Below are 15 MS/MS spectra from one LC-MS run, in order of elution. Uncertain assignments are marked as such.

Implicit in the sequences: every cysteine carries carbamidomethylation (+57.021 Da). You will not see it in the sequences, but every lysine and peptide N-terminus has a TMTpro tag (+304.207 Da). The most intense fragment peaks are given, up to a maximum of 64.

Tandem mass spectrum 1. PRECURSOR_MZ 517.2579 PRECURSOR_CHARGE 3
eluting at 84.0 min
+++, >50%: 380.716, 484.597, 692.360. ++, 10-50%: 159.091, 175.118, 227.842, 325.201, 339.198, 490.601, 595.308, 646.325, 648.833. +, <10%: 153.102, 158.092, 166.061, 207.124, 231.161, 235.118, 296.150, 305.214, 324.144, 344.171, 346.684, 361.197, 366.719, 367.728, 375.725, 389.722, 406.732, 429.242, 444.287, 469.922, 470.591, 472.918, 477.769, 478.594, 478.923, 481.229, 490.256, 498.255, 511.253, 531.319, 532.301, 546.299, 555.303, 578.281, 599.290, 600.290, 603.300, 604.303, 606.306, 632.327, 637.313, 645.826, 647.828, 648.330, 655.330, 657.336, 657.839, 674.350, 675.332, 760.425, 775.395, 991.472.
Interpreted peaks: {"y1-NH3": 158.092, "W immonium": 159.091, "y1": 175.118, "int PH-CO": 207.124, "b1²⁺": 231.161, "int PH": 235.118, "int HW-CO": 296.150, "tag ion": 305.214, "int HW": 324.144, "b3²⁺": 339.198, "y2-NH3": 344.171, "y5²⁺": 346.684, "y2": 361.197, "b4-H3PO4²⁺": 380.716, "b5-H3PO4²⁺": 429.242, "b6-H3PO4²⁺": 477.769, "y3-NH3": 481.229, "p-H3PO4³⁺": 484.597, "y3": 498.255, "p-H2O³⁺": 511.253, "b2-NH3": 531.319, "b7-H3PO4²⁺": 546.299, "y4-NH3": 578.281, "y4": 595.308, "y5-NH3": 675.332, "y5": 692.360, "b4-H3PO4": 760.425, "y6-H3PO4": 775.395, "y8-H3PO4": 991.472}
Proposed sequence: RSET[Phospho]PPHWR - 0.99
Organism: Homo sapiens

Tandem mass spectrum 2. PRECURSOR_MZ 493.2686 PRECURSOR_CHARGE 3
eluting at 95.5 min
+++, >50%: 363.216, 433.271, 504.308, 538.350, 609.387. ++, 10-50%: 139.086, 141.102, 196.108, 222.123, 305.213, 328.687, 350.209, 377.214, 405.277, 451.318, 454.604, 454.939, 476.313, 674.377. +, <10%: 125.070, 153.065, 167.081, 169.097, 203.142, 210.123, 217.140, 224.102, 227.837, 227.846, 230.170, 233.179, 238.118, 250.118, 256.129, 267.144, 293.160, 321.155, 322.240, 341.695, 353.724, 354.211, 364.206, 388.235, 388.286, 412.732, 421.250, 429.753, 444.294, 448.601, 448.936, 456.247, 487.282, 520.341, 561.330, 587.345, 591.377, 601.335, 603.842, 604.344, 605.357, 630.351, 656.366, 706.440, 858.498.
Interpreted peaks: {"int PA-CO": 141.102, "int PA": 169.097, "int PAS-H2O": 238.118, "int PAS": 256.129, "tag ion": 305.213, "y4²⁺": 353.724, "y5-H3PO4²⁺": 388.235, "a1": 405.277, "b1": 433.271, "y1": 451.318, "a2": 476.313, "b2-NH3": 487.282, "b2": 504.308, "y2-H2O": 520.341, "y2": 538.350, "b3-H2O": 587.345, "y3-H2O": 591.377, "b3": 605.357, "y3": 609.387, "b4-H3PO4": 674.377, "y4": 706.440}
Proposed sequence: QATS[Phospho]PASK - 0.99
Organism: Homo sapiens

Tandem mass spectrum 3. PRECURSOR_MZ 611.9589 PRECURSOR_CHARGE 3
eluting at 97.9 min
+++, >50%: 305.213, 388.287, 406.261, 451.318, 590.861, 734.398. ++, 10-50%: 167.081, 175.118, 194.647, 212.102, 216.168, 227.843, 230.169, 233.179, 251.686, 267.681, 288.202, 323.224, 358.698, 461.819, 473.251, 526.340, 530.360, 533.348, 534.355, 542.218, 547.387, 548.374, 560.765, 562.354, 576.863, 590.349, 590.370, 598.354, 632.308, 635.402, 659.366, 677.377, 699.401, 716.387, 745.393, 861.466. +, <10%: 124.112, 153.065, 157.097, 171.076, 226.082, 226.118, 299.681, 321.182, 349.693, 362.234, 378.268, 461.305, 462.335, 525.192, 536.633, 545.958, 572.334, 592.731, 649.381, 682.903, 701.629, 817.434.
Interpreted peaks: {"y2-CH4SO²⁺": 267.681, "y2²⁺": 299.681, "tag ion": 305.213, "a1": 378.268, "b1": 406.261, "y1": 451.318, "y2-CH4SO": 534.355, "y6-NH3²⁺": 542.218, "a3": 562.354, "b3-H2O": 572.334, "b3": 590.349, "y2": 598.354, "y3-CH4SO": 635.402, "a4": 649.381, "b4-H2O": 659.366, "b4": 677.377, "y3": 699.401, "b5-H2O": 716.387, "b5": 734.398, "b6-CH4SO": 817.434}
Proposed sequence: TPSSGM[Oxidation]S[Phospho]STM[Oxidation]K - 0.60; alternatively TPSSGM[Oxidation]SS[Phospho]TM[Oxidation]K - 0.35
Organism: Homo sapiens

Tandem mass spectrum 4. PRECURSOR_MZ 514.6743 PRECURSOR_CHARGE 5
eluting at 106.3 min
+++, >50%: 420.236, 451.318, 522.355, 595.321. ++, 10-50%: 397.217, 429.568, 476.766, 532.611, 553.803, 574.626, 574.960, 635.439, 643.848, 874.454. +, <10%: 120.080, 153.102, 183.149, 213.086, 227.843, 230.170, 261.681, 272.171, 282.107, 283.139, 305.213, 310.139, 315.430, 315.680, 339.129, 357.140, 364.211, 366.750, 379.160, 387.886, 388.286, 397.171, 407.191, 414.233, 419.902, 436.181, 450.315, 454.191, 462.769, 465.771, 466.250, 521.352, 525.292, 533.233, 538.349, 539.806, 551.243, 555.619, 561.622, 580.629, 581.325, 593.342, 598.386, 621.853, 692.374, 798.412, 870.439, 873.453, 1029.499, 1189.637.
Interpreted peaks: {"int PD": 213.086, "y2²⁺": 261.681, "int AGPG": 283.139, "tag ion": 305.213, "int PPD": 310.139, "int PDSG": 357.140, "b3²⁺": 364.211, "y4²⁺": 366.750, "int PPDS": 397.171, "int PPPD": 407.191, "y1": 451.318, "int PPDSG": 454.191, "b6²⁺": 476.766, "y2": 522.355, "b7²⁺": 525.292, "int PPPDSG": 551.243, "b8²⁺": 553.803, "y9²⁺": 593.342, "b9-H3PO4²⁺": 595.321, "y3": 635.439, "b10-H3PO4²⁺": 643.848, "b11-H3PO4²⁺": 692.374, "b13-H3PO4²⁺": 798.412, "b15-H3PO4²⁺": 870.439, "b9-H3PO4": 1189.637}
Proposed sequence: HERPAGPGT[Phospho]PPPDSGPLAK - 0.99
Organism: Homo sapiens

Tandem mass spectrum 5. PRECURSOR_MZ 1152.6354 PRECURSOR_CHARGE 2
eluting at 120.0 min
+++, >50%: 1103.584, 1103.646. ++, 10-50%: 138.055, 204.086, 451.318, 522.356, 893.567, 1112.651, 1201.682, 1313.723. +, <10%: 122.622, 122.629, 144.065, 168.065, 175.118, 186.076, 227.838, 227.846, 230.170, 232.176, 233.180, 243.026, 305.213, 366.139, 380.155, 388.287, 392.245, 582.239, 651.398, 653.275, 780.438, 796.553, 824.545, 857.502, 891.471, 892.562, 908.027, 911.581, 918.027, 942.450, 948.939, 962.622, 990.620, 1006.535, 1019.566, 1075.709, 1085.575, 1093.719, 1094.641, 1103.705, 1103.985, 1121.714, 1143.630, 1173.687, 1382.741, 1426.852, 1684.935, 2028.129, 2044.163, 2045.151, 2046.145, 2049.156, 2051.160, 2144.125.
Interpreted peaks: {"tag ion": 305.213, "b1": 392.245, "y1": 451.318, "y2": 522.356, "int PPEEE": 582.239, "y3": 651.398, "int PPEEEA": 653.275, "y4": 780.438, "a2": 796.553, "b2": 824.545, "y5-H2O": 891.471, "b3-H3PO4": 893.567, "y11-H3PO4²⁺": 908.027, "b4-H3PO4": 990.620, "y6": 1006.535, "y7-H2O": 1085.575, "y7": 1103.584, "p-H3PO4²⁺": 1103.646, "b5-H3PO4": 1103.705, "p-H2O²⁺": 1143.630, "a5": 1173.687, "b5": 1201.682, "y9": 1313.723, "y10-H3PO4": 1382.741, "b8-H3PO4": 1426.852, "b10-H3PO4": 1684.935}
Proposed sequence: SKS[Phospho]PLPPEEEAK - 0.99
Organism: Homo sapiens

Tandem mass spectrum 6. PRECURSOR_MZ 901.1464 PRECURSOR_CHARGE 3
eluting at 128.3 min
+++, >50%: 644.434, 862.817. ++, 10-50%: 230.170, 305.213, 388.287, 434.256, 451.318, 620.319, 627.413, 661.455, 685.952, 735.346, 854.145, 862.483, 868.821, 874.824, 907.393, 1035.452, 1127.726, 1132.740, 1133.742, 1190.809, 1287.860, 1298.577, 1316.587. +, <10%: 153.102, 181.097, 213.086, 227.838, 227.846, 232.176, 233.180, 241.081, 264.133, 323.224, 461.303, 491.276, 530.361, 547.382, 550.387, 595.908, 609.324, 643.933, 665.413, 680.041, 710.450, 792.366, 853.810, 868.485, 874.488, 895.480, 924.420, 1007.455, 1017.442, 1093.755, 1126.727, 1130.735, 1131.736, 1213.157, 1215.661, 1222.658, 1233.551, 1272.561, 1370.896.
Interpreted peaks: {"tag ion": 305.213, "b1": 434.256, "y1": 451.318, "b2": 491.276, "int PK": 530.361, "y4²⁺": 547.382, "y5²⁺": 595.908, "b3": 620.319, "int PPK": 627.413, "y6²⁺": 644.434, "y3": 661.455, "y7-H3PO4²⁺": 685.952, "b4": 735.346, "b5": 792.366, "p-H3PO4³⁺": 868.485, "b6": 907.393, "a7": 1007.455, "b7-H2O": 1017.442, "b7": 1035.452, "y4": 1093.755, "y5": 1190.809, "b9": 1233.551, "y6": 1287.860, "b10-H3PO4": 1316.587, "y7-H3PO4": 1370.896}
Proposed sequence: EGEDGDQPTT[Phospho]PPKPLK - 0.99
Organism: Homo sapiens

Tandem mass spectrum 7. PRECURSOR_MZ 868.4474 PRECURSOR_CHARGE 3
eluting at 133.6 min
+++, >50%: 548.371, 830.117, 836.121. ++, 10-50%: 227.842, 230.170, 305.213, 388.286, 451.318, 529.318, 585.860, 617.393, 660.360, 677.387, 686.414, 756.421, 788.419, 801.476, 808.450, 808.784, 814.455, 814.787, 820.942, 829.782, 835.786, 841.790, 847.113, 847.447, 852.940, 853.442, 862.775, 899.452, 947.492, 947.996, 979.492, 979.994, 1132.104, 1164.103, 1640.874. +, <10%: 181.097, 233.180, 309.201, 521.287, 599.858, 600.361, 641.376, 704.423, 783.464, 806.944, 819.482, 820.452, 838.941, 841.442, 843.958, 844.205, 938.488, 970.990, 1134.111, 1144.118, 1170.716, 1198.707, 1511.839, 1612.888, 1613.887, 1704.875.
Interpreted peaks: {"tag ion": 305.213, "y3-H3PO4²⁺": 309.201, "y1": 451.318, "b2": 521.287, "y2": 548.371, "b8²⁺": 599.858, "b8²⁺ M+1": 600.361, "y3-H3PO4": 617.393, "b3-NH3": 660.360, "b3": 677.387, "y4-H3PO4": 704.423, "b11²⁺": 788.419, "y5-H3PO4": 801.476, "p-H3PO4³⁺": 835.786, "p-H3PO4³⁺ M+1": 836.121, "p-CH4SO³⁺": 847.113, "p-CH4SO³⁺ M+1": 847.447, "b12²⁺": 852.940, "b12²⁺ M+1": 853.442, "p-NH3³⁺": 862.775, "y5": 899.452, "b15-H3PO4²⁺": 979.492, "b15-H3PO4²⁺ M+1": 979.994, "a8": 1170.716, "b8": 1198.707, "b11-CH4SO": 1511.839, "b12-CH4SO": 1640.874, "b12": 1704.875}
Proposed sequence: SERPPTILM[Oxidation]TEEPSS[Phospho]PK - 0.98
Organism: Homo sapiens

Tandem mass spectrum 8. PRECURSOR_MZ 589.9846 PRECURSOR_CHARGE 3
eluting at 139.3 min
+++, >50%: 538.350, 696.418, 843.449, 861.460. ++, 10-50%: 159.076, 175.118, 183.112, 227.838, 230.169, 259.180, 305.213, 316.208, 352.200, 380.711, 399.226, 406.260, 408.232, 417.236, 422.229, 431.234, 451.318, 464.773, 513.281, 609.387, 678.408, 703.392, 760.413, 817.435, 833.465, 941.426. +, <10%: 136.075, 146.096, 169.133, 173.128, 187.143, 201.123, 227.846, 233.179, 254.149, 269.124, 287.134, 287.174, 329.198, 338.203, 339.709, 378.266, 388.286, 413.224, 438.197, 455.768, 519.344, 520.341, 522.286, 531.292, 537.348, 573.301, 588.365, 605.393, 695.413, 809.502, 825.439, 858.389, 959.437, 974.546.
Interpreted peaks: {"int GT": 159.076, "int IS-CO": 173.128, "int IS-H2O": 183.112, "int IS": 201.123, "tag ion": 305.213, "y4-H2O²⁺": 339.709, "a1": 378.266, "b1": 406.260, "y1": 451.318, "b2": 519.344, "y2-H2O": 520.341, "y2": 538.350, "b3-H3PO4": 588.365, "y3": 609.387, "y4-H2O": 678.408, "y4": 696.418, "b4-H3PO4": 703.392, "b5-H3PO4": 760.413, "y5": 809.502, "b5": 858.389, "b6-H3PO4": 861.460, "b6-H2O": 941.426, "b6": 959.437, "b7-H3PO4": 974.546}
Proposed sequence: TIS[Phospho]DGTISASK - 0.99
Organism: Homo sapiens

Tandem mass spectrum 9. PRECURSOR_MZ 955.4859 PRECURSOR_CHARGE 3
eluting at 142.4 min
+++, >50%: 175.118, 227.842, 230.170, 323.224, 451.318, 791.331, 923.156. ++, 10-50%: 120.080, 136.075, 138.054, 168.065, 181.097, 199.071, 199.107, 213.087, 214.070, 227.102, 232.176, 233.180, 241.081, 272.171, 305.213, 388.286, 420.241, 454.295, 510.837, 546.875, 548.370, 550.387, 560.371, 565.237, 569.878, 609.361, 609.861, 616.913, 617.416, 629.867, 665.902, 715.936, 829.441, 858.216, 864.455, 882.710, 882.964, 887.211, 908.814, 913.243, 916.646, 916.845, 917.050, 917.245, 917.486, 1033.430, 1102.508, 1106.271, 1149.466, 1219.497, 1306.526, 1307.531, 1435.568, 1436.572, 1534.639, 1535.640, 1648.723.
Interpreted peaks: {"y1": 175.118, "tag ion": 305.213, "b3-H3PO4²⁺": 454.295, "b4-H3PO4²⁺": 510.837, "b5-H3PO4²⁺": 560.371, "y4": 565.237, "b5²⁺": 609.361, "b5²⁺ M+1": 609.861, "b6-H3PO4²⁺": 616.913, "b6-H3PO4²⁺ M+1": 617.416, "b6²⁺": 665.902, "y6": 791.331, "y8": 1033.430, "y10": 1219.497, "y11": 1306.526, "y11 M+1": 1307.531, "y12": 1435.568, "y13": 1534.639, "y13 M+1": 1535.640}
Proposed sequence: KTS[Phospho]LVIVESADNQPETCER - 0.80; alternatively KT[Phospho]SLVIVESADNQPETCER - 0.15
Organism: Homo sapiens

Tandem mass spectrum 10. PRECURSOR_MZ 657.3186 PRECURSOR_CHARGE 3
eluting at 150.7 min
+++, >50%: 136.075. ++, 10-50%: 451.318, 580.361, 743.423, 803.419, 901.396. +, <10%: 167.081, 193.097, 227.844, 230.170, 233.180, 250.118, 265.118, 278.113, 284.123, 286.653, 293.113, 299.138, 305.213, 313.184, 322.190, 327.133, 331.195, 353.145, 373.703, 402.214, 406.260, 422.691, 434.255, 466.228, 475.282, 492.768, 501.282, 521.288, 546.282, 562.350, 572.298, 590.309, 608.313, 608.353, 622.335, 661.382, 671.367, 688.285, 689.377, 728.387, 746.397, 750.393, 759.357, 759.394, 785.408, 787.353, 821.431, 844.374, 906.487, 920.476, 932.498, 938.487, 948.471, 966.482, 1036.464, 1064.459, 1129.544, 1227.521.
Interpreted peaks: {"Y immonium": 136.075, "int YE-CO": 265.118, "int GGY": 278.113, "int YE": 293.113, "int YY-CO": 299.138, "tag ion": 305.213, "int YY": 327.133, "b1": 406.260, "y1": 451.318, "b2-H3PO4": 475.282, "y2-H2O": 562.350, "y2": 580.361, "b3-H3PO4": 590.309, "b3": 688.285, "b4-H3PO4": 689.377, "y3": 743.423, "b5-H3PO4": 746.397, "a4": 759.357, "b4": 787.353, "b6-H3PO4": 803.419, "b5": 844.374, "b6": 901.396, "y4": 906.487, "b7-H3PO4": 966.482, "a7": 1036.464, "b7": 1064.459, "b8-H3PO4": 1129.544, "b8": 1227.521}
Proposed sequence: TS[Phospho]DVGGYYYEK - 0.98
Organism: Homo sapiens

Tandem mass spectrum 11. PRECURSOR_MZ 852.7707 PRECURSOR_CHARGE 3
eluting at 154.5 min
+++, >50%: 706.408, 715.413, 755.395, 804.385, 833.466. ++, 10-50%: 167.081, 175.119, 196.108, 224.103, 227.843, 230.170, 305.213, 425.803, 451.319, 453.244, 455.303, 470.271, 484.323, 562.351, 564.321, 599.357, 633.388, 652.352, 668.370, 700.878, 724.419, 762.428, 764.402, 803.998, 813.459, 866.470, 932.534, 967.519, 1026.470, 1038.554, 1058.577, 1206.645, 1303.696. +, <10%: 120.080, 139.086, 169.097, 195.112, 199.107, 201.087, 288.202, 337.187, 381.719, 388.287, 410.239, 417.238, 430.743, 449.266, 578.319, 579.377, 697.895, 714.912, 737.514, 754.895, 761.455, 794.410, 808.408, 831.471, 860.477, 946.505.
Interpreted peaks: {"y1": 175.119, "tag ion": 305.213, "int PPAA": 337.187, "b2": 449.266, "y4-NH3": 453.244, "y4": 470.271, "b3": 562.351, "b4": 633.388, "y13²⁺": 652.352, "y6": 668.370, "y14²⁺": 700.878, "b5": 762.428, "b6": 833.466, "y8": 866.470, "b7": 932.534, "y9": 967.519, "y10": 1038.554, "b9-H3PO4": 1058.577, "y12": 1206.645, "y13": 1303.696}
Proposed sequence: GSLAEAVGS[Phospho]PPPAATPTPTPPTR - 0.99
Organism: Homo sapiens

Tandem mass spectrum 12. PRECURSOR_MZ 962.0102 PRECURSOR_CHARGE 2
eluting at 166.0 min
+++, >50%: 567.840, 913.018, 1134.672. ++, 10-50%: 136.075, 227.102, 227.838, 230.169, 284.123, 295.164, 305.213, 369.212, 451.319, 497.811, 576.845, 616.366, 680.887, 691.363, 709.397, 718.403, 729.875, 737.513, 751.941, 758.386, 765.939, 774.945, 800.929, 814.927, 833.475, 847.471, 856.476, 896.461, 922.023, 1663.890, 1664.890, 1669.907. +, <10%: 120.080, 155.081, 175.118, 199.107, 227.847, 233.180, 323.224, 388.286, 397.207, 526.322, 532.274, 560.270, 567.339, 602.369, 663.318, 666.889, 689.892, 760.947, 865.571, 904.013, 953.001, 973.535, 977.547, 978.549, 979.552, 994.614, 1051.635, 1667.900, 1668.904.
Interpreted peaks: {"Y immonium": 136.075, "int PE-CO": 199.107, "int PE": 227.102, "int PEG": 284.123, "y2": 295.164, "tag ion": 305.213, "int PEGL": 397.207, "int PEGLY": 560.270, "b5-H3PO4²⁺": 567.840, "b6-H3PO4²⁺": 616.366, "b7-H3PO4²⁺": 680.887, "y6": 691.363, "b8-H3PO4²⁺": 709.397, "b7²⁺": 729.875, "b1": 737.513, "b8²⁺": 758.386, "b9-H3PO4²⁺": 765.939, "b9²⁺": 814.927, "b10-H3PO4²⁺": 847.471, "b2": 865.571, "b10²⁺": 896.461, "p-H3PO4²⁺": 913.018, "p-H2O²⁺": 953.001, "b3": 994.614, "b4": 1051.635, "b5-H3PO4": 1134.672}
Proposed sequence: KQEGT[Phospho]PEGLYL - 0.99
Organism: Homo sapiens

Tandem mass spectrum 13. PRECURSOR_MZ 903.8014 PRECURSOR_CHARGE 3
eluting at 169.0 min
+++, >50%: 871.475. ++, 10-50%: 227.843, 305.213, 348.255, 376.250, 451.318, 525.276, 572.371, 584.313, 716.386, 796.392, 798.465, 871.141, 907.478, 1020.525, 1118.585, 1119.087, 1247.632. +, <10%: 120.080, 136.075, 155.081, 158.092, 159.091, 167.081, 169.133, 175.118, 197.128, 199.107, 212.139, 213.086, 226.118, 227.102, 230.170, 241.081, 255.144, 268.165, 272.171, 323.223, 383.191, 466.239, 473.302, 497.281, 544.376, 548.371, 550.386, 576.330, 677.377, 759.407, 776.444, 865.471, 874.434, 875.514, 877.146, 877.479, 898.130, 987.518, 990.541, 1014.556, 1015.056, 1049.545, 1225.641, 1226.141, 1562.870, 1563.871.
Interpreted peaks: {"int PG": 155.081, "y1-NH3": 158.092, "int PV-CO": 169.133, "y1": 175.118, "int PV": 197.128, "int PE-CO": 199.107, "int PD": 213.086, "int PQ": 226.118, "int PE": 227.102, "y2-NH3": 255.144, "int PGL": 268.165, "y2": 272.171, "tag ion": 305.213, "a1": 348.255, "b1": 376.250, "int PGLD": 383.191, "int PRPD": 466.239, "b2": 473.302, "y4": 497.281, "y9²⁺": 525.276, "a3": 544.376, "b3": 572.371, "y5": 584.313, "y13-H3PO4²⁺": 716.386, "y7": 796.392, "b5": 798.465, "p-H3PO4³⁺": 871.141, "p-H3PO4³⁺ M+1": 871.475, "p-NH3³⁺": 898.130, "y17-H3PO4²⁺": 907.478, "b17-H3PO4²⁺": 1014.556, "b17-H3PO4²⁺ M+1": 1015.056, "y19-H3PO4²⁺": 1020.525, "y9": 1049.545, "b13-H3PO4": 1562.870, "b13-H3PO4 M+1": 1563.871}
Proposed sequence: APVPEPGLDLSLS[Phospho]PRPDSPQPR - 0.75; alternatively APVPEPGLDLS[Phospho]LSPRPDSPQPR - 0.25
Organism: Homo sapiens

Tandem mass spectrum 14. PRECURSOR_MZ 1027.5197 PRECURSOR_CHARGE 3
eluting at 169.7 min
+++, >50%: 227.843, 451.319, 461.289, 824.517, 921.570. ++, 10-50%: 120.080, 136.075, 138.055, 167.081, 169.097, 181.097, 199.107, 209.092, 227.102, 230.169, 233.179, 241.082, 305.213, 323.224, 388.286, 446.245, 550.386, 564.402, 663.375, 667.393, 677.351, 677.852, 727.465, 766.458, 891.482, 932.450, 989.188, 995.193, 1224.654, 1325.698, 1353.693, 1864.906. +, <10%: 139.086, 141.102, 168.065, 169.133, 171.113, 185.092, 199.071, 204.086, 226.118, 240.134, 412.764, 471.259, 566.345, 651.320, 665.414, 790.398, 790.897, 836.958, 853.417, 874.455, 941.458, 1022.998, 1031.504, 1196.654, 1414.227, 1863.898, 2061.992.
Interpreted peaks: {"Y immonium": 136.075, "int SP-H2O": 167.081, "int LG": 171.113, "int PT-H2O": 181.097, "int SP": 185.092, "int PT": 199.107, "int EP-H2O": 209.092, "int EP": 227.102, "tag ion": 305.213, "y4²⁺": 412.764, "b5²⁺": 446.245, "y1": 451.319, "y5²⁺": 461.289, "int PPYL": 471.259, "y2": 564.402, "b3": 663.375, "b9²⁺": 677.351, "b9²⁺ M+1": 677.852, "y3": 727.465, "b11²⁺": 790.398, "b11²⁺ M+1": 790.897, "y4": 824.517, "b13-H3PO4²⁺": 853.417, "b5-NH3": 874.455, "b5": 891.482, "y5": 921.570, "b15-H3PO4²⁺": 932.450, "b17-H3PO4²⁺": 1031.504, "a8": 1196.654, "b8": 1224.654, "a9": 1325.698, "b9": 1353.693, "b15-H3PO4": 1863.898, "b15-H3PO4 M+1": 1864.906, "b17-H3PO4": 2061.992}
Proposed sequence: RSDLDLGYEPEGS[Phospho]ASPTPPYLK - 0.60; alternatively RSDLDLGYEPEGSAS[Phospho]PTPPYLK - 0.25; alternatively RSDLDLGYEPEGSASPT[Phospho]PPYLK - 0.15
Organism: Homo sapiens

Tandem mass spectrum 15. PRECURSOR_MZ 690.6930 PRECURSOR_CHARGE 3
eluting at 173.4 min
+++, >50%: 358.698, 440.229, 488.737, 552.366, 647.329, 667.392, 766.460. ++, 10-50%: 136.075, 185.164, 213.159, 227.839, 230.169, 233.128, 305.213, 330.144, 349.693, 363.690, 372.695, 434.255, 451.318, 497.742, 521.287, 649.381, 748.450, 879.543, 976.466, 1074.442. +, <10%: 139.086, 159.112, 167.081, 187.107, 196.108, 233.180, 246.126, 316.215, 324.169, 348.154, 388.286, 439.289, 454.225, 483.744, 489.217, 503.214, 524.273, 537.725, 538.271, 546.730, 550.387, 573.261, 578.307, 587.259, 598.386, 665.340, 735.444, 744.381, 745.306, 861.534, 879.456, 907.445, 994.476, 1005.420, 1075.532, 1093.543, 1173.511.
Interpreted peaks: {"Y immonium": 136.075, "int SV-CO": 159.112, "int VL-CO": 185.164, "int SV": 187.107, "int VL": 213.159, "tag ion": 305.213, "int PYS-H2O": 330.144, "int PYS": 348.154, "b1": 434.255, "y1": 451.318, "b2": 521.287, "y2": 552.366, "b3": 578.307, "b4-H3PO4": 647.329, "y3-H2O": 649.381, "y3": 667.392, "b5-H3PO4": 744.381, "b4": 745.306, "y4-H2O": 748.450, "y4": 766.460, "y5-H2O": 861.534, "y5": 879.543, "b6-H3PO4": 907.445, "b7-H3PO4": 994.476, "b6": 1005.420, "b7-H2O": 1074.442, "b8-H3PO4": 1093.543, "b8-H2O": 1173.511}
Proposed sequence: ESGS[Phospho]PYSVLVDTK - 0.99
Organism: Homo sapiens

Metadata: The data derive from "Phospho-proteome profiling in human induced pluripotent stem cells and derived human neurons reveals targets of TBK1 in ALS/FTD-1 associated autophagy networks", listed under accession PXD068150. Organism: Homo sapiens. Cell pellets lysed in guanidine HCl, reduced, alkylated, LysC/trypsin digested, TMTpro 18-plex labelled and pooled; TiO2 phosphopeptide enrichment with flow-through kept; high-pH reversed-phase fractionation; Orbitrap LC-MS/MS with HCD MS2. Recorded for this sample: method: TMTpro 18-plex, Orbitrap HCD MS2. Cleaved with trypsin. Fragmentation mode: HCD.